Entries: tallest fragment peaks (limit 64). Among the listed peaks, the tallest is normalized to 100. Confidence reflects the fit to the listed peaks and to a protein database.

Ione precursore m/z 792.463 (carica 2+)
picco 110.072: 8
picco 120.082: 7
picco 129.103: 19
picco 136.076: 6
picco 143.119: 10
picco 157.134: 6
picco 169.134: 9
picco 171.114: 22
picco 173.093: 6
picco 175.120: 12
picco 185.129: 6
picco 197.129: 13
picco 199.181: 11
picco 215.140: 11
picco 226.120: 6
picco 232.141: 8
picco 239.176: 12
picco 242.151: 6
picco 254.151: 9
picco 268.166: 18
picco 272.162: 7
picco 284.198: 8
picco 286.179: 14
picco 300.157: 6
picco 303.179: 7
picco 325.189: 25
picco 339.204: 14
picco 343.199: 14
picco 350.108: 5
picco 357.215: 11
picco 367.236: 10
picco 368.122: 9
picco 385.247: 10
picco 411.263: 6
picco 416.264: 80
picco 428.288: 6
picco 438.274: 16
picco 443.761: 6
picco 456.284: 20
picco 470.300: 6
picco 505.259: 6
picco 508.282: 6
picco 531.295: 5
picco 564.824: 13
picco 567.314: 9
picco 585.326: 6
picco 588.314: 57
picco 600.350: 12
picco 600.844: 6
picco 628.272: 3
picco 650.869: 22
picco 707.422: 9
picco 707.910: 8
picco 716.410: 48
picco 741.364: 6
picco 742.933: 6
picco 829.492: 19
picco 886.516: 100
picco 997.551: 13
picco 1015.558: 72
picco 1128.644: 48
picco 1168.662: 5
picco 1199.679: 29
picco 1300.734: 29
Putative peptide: VAITALEGLKGDLAGR - 99%
Molecular formula: C69H122N20O22
Calculated mass: 1582.9043 Da
Explained intensity: 78%
Bonds covered: 15 of 15
Protein: Creatine kinase S-type, mitochondrial (CKMT2, P17540)
Protein positions: 191-206
Taxon: Homo sapiens
Neutral mass: 1582.911 Da
Matched peaks: [(175.12, "y1"), (232.14, "y2"), (303.18, "y3"), (416.26, "y4"), (531.30, "y5"), (588.31, "y6"), (716.41, "y7"), (829.49, "y8"), (886.52, "y9"), (443.76, "y9++"), (1015.56, "y10"), (508.28, "y10++"), (1128.64, "y11"), (564.82, "y11++"), (1199.68, "y12"), (600.35, "y12++"), (1300.73, "y13"), (650.87, "y13++"), (742.93, "y15++"), (171.11, "b2"), (284.20, "b3"), (385.25, "b4"), (456.28, "b5"), (1168.66, "b12"), (997.55, "y10-H2O"), (367.24, "b4-H2O"), (438.27, "b5-H2O"), (143.12, "a2"), (428.29, "a5"), (157.13, "int. AI-CO"), (173.09, "int. TA"), (185.13, "int. AI"), (197.13, "int. IT-H2O"), (215.14, "int. IT"), (242.15, "int. LAG"), (268.17, "int. AIT-H2O"), (286.18, "int. AIT"), (300.16, "int. LEG"), (357.22, "int. AITA")]

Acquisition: In terms of species, the sample is from Homo sapiens. The method of fragmentation was HCD.